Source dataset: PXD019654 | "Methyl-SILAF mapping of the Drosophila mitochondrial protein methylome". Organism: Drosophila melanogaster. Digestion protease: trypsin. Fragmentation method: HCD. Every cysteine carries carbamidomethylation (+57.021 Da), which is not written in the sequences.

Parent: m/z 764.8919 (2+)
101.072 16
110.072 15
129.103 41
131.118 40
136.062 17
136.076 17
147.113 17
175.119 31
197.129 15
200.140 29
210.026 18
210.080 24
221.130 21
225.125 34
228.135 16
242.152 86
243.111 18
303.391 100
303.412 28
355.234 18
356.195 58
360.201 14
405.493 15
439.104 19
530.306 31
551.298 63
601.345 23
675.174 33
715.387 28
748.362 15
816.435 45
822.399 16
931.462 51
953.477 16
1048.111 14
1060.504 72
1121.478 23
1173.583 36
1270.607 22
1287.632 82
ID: LQNLEDTNAGLNAR
Confidence: secure, 99%
Theoretical neutral mass: 1527.7641 Da; Backbone bonds with an ion: 10 of 13; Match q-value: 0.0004; Protein: Lamin-C (LamC, Q03427); Residues: 321-334; Taxon: Drosophila melanogaster; Stretches of unproven order: L1-Q2, G10-L11, N12-A13
Fragment assignments:
101.072 16 Q immonium
110.072 15 unassigned
129.103 41 unassigned
131.118 40 unassigned
136.062 17 unassigned
136.076 17 unassigned
147.113 17 unassigned
175.119 31 y1
197.129 15 unassigned
200.140 29 internal-NL-CO
210.026 18 unassigned
210.080 24 unassigned
221.130 21 unassigned
225.125 34 b2-NH3
228.135 16 internal-NL
242.152 86 b2
243.111 18 internal-QN
303.391 100 unassigned
303.412 28 unassigned
355.234 18 unassigned
356.195 58 b3
360.201 14 y3
405.493 15 unassigned
439.104 19 unassigned
530.306 31 y5
551.298 63 unassigned
601.345 23 y6
675.174 33 unassigned
715.387 28 y7
748.362 15 unassigned
816.435 45 y8
822.399 16 unassigned
931.462 51 y9
953.477 16 unassigned
1048.111 14 unassigned
1060.504 72 y10
1121.478 23 unassigned
1173.583 36 y11
1270.607 22 y12-NH3
1287.632 82 y12